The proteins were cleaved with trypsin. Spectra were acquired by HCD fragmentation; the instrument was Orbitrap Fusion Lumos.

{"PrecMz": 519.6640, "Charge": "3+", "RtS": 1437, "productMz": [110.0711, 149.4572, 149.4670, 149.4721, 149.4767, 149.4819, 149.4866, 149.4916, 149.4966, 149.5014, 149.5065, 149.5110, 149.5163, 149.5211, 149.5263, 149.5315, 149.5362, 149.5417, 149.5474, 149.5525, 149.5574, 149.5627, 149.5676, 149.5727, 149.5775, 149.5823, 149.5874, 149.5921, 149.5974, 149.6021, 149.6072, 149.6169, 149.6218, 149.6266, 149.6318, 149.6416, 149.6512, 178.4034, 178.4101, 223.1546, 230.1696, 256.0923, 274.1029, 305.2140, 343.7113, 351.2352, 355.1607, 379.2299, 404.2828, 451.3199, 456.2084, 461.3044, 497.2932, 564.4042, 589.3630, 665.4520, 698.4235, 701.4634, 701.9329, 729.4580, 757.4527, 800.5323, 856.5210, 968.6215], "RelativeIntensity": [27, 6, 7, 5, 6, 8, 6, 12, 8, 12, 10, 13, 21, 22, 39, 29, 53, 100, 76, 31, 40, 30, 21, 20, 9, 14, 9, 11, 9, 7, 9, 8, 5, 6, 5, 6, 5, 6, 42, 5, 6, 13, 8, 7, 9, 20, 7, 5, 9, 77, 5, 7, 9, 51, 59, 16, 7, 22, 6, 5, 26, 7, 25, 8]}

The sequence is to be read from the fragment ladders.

A precursor at m/z 519.6640 with charge 3+ means a neutral mass of 1555.970 Da.

The y ladder begins at 19.018 (water plus a proton) and is read from the C-terminus:
y1 451.3199: +432.3021 = K(+304.21)
y2 564.4042: +113.0843 = L/I
y3 701.4634: +137.0592 = H
y4 800.5323: +99.0689 = V
y6 968.6215: +168.0892 = possibly A + P
What remains between the final y ion and the whole peptide (MH+)? 588.36 = possibly Q + R, after taking off the terminal +304.21

Beginning at a proton (1.007), read the b ions from the N-terminus:
b1 404.2828: +403.2755 = V with the terminal +304.21
b2 461.3044: +57.0216 = G
b3 589.3630: +128.0586 = Q
b5 757.4527: +168.0897 = possibly A + P
b6 856.5210: +99.0683 = V
Final b -> MH+ less water: 682.45 = an unassigned stretch

Combined: [TMTpro]-VGQ(168.0897 Da)VHLK[TMTpro]. These steps give only the mass of each gap. L = Leu or Ile.

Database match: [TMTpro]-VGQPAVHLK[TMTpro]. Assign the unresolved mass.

168.0897 Da is PA, whose residues add up to 168.090.
The whole peptide comes to 1555.970 Da, against 1555.970 measured.

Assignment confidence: 99%
Explained peaks: 110.0711 Imm-H; 305.2140 intact tag; 351.2352 y3++; 404.2828 b1; 451.3199 y1; 461.3044 b2; 497.2932 b7++; 564.4042 y2; 589.3630 b3; 701.4634 y3; 729.4580 a5; 757.4527 b5; 800.5323 y4; 856.5210 b6; 968.6215 y6